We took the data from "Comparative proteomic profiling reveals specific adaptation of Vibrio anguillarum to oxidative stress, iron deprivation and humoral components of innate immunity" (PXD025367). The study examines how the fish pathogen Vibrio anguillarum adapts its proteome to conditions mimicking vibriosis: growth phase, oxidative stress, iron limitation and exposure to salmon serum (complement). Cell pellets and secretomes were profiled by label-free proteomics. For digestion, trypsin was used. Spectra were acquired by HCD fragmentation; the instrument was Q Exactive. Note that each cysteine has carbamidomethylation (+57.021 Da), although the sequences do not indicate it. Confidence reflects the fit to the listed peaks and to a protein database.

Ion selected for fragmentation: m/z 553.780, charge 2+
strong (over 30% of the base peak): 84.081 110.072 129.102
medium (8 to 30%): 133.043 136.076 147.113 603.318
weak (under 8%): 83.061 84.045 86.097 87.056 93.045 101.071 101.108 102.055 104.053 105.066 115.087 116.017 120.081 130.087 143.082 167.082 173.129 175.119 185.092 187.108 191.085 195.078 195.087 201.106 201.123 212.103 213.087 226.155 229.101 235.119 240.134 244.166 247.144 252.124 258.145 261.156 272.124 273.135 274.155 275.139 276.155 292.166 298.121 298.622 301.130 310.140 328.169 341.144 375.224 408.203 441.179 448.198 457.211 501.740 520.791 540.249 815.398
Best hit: KYPDPMVEK
Probability: 0.99
Competing matches: none
Modified residues: none
Molecular formula: C50H79N11O15S
Matched intensity: 57%
Backbone bonds with an ion: 5 of 8
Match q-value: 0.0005
Neutral mass: 1105.545 Da
Peaks accounted for:
imm. E-H2O	84.045
imm. K-NH3	84.081
a1	101.108
imm. E	102.055
imm. M	104.053
y1-H2O	129.102
y1-NH3	130.087
imm. Y	136.076
y1	147.113
y2-H2O	258.145
b2-H2O	274.155
b2-NH3	275.139
y2	276.155
b2	292.166
y3	375.224
y7++	408.203
y5	603.318
y7	815.398